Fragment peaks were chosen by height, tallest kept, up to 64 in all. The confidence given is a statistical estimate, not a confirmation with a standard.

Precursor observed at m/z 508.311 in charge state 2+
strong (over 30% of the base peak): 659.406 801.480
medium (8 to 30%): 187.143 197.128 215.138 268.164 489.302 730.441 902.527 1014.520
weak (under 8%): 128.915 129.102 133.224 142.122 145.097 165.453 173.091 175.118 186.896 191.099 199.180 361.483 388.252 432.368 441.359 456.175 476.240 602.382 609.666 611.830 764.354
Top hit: ITAAGLTQLK
Match probability: 0.99
PTMs: none | Chemical formula: C45H82N12O14 | Share of listed intensity explained: 82% | Measured neutral mass: 1014.607 Da
Interpreted peaks: 129.102 [y1-H2O], 145.097 [TA-CO internal], 173.091 [TA internal], 187.143 [a2], 197.128 [b2-H2O], 215.138 [b2], 268.164 [b3-H2O], 388.252 [y3], 489.302 [y4], 602.382 [y5], 659.406 [y6], 730.441 [y7], 801.480 [y8], 902.527 [y9]

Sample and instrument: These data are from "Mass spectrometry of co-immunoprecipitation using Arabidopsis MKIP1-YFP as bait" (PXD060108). Material from Arabidopsis thaliana was analysed. Experimental condition: strain: Col-0; extract: anti-YFP co-immunoprecipitate. Proteolysis: trypsin. These spectra were measured on Q Exactive. Note that fragments of known charge are reported as if singly charged.